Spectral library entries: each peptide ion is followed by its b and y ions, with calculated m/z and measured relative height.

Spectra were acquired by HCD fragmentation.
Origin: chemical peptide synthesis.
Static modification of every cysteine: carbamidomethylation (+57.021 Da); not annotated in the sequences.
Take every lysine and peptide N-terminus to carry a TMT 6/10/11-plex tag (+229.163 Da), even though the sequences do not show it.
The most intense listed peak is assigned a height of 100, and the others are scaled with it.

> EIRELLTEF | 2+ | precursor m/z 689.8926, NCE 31
{166.086, 13} [y1] {295.129, 6} [y2] {359.213, 16} [b1] {379.224, 13} [b4^2+] {396.177, 5} [y3] {435.766, 11} [b5^2+] {472.297, 5} [b2] {492.308, 20} [b6^2+]
{509.261, 2} [y4] {542.832, 24} [b7^2+] {607.353, 100} [b8^2+] {628.398, 3} [b3] {757.441, 4} [b4] {870.525, 6} [b5] {907.488, 3} [y7] {983.609, 13} [b6]
{1020.572, 19} [y8] {1084.656, 7} [b7] {1213.699, 6} [b8]

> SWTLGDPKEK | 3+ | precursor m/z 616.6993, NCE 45
{317.202, 69} [b1] {376.276, 40} [y1] {431.792, 5} [y3^2+] {480.318, 100} [y4^2+] {503.282, 33} [b2] {505.318, 28} [y2] {537.832, 1} [y5^2+] {566.342, 2} [y6^2+]
{604.329, 38} [b3] {622.884, 2} [y7^2+] {672.390, 1} [b8^2+] {673.408, 4} [y8^2+] {717.413, 13} [b4] {774.435, 13} [b5] {862.576, 3} [y3] {889.462, 55} [b6]
{959.629, 19} [y4] {1131.677, 2} [y6]

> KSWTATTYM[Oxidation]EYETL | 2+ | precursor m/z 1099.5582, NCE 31
{132.102, 4} [y1] {233.150, 10} [y2] {362.192, 2} [y3] {587.428, 8} [b1] {617.863, 32} [b7^2+] {674.460, 4} [b2] {699.395, 40} [b8^2+] {772.913, 45} [b9^2+]
{837.434, 100} [b10^2+] {860.539, 9} [b3] {918.966, 43} [b11^2+] {961.587, 11} [b4] {983.487, 63} [b12^2+] {1032.624, 16} [b5] {1034.011, 21} [b13^2+] {1133.672, 15} [b6]
{1234.720, 16} [b7] {1397.783, 13} [b8] {1544.818, 3} [b9]

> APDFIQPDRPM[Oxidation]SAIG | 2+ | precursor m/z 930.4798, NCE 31
{189.123, 1} [y2] {301.207, 100} [b1] {398.260, 2} [b2] {513.287, 62} [b3] {591.281, 4} [y6] {635.343, 14} [b9^2+] {660.355, 11} [b4] {747.382, 15} [y7]
{757.387, 2} [b11^2+] {773.440, 14} [b5] {780.380, 3} [y14^2+] {800.903, 2} [b12^2+] {836.422, 7} [b13^2+] {892.964, 8} [b14^2+] {901.498, 27} [b6] {959.461, 13} [y9]
{1087.520, 5} [y10] {1113.578, 16} [b8] {1200.604, 2} [y11] {1269.679, 1} [b9] {1347.673, 10} [y12] {1559.752, 11} [y14]

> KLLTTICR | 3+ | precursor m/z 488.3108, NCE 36
{175.119, 59} [y1] {294.218, 43} [b1^2+] {335.150, 7} [y2] {350.760, 46} [b2^2+] {407.302, 42} [b3^2+] {448.234, 7} [y3] {457.826, 44} [b4^2+] {508.349, 100} [b5^2+]
{549.281, 15} [y4] {564.891, 32} [b6^2+] {587.428, 5} [b1] {644.907, 19} [b7^2+] {650.329, 42} [y5] {700.512, 3} [b2] {763.413, 23} [y6] {813.596, 3} [b3]
{876.497, 25} [y7] {914.644, 2} [b4] {1015.692, 5} [b5]

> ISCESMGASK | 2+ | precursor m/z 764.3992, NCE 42
{343.254, 89} [b1] {376.276, 100} [y1] {430.286, 36} [b2] {463.308, 69} [y2] {534.345, 22} [y3] {590.317, 37} [b3] {591.366, 66} [y4] {719.360, 39} [b4]
{722.407, 30} [y5] {806.392, 57} [b5] {809.439, 50} [y6] {937.432, 20} [b6] {938.481, 18} [y7] {994.453, 25} [b7] {1065.491, 13} [b8] {1098.512, 13} [y8]
{1185.544, 39} [y9]

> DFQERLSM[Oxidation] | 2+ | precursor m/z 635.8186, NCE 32
{166.053, 37} [y1] {253.085, 43} [y2] {345.197, 7} [b1] {366.169, 4} [y3] {453.238, 100} [b5^2+] {492.266, 5} [b2] {509.780, 60} [b6^2+] {553.296, 65} [b7^2+]
{620.324, 7} [b3] {749.367, 5} [b4] {905.468, 49} [b5] {1018.552, 21} [b6] {1105.584, 11} [b7]

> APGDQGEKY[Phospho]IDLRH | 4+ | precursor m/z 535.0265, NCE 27
{156.077, 11} [y1] {213.135, 19} [y3^2+] {270.648, 3} [y4^2+] {301.207, 27} [b1] {312.178, 3} [y2] {327.190, 5} [y5^2+] {418.558, 7} [y7^3+] {425.262, 21} [y3]
{448.705, 6} [y6^2+] {455.282, 32} [b3] {461.573, 8} [y8^3+] {480.580, 28} [y9^3+] {523.266, 17} [y10^3+] {540.289, 33} [y4] {561.608, 6} [y11^3+] {570.308, 71} [b4]
{621.348, 13} [b8^2+] {627.334, 52} [y7^2+] {653.373, 12} [y5] {661.343, 16} [b13^3+] {691.855, 19} [y8^2+] {698.367, 21} [b5] {720.366, 100} [y9^2+] {742.863, 11} [b9^2+]
{755.389, 10} [b6] {856.918, 8} [b11^2+] {884.431, 3} [b7] {896.403, 10} [y6]

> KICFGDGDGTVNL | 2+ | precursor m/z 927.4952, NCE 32
{246.145, 13} [y2] {345.213, 2} [y3] {587.428, 15} [b1] {590.333, 96} [b6^2+] {618.844, 6} [b7^2+] {675.331, 1} [y7] {676.358, 100} [b8^2+] {700.512, 8} [b2]
{704.868, 37} [b9^2+] {755.392, 90} [b10^2+] {804.926, 35} [b11^2+] {860.543, 4} [b3] {861.948, 39} [b12^2+] {1007.611, 4} [b4] {1064.633, 3} [b5] {1179.660, 11} [b6]
{1236.681, 2} [b7] {1351.708, 6} [b8] {1408.729, 3} [b9] {1509.777, 4} [b10] {1608.846, 1} [b11]

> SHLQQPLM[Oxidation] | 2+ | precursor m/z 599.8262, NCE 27
{166.053, 16} [y1] {279.137, 8} [y2] {348.206, 6} [b4^2+] {376.190, 100} [y3] {412.235, 58} [b5^2+] {454.261, 7} [b2] {460.761, 26} [b6^2+] {504.249, 9} [y4]
{517.303, 42} [b7^2+] {567.345, 6} [b3] {632.307, 3} [y5] {695.404, 33} [b4] {823.462, 99} [b5] {1033.599, 6} [b7]

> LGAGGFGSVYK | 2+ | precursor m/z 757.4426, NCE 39
{343.254, 86} [b1] {376.276, 100} [y1] {400.276, 60} [b2] {471.313, 47} [b3] {528.334, 26} [b4] {539.339, 87} [y2] {585.356, 34} [b5] {638.407, 21} [y3]
{725.440, 17} [y4] {732.424, 24} [b6] {782.461, 38} [y5] {789.446, 22} [b7] {876.478, 42} [b8] {929.529, 15} [y6] {975.546, 30} [b9] {986.551, 13} [y7]
{1043.572, 30} [y8] {1114.609, 11} [y9] {1138.609, 17} [b10] {1171.631, 43} [y10]

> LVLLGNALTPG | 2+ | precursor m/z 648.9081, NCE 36
{173.092, 100} [y2] {274.140, 13} [y3] {343.254, 10} [b1] {442.323, 20} [b2] {555.407, 38} [b3] {668.491, 25} [b4] {725.512, 18} [b5] {839.555, 29} [b6]
{910.592, 36} [b7] {1023.676, 11} [b8] {1124.724, 5} [b9]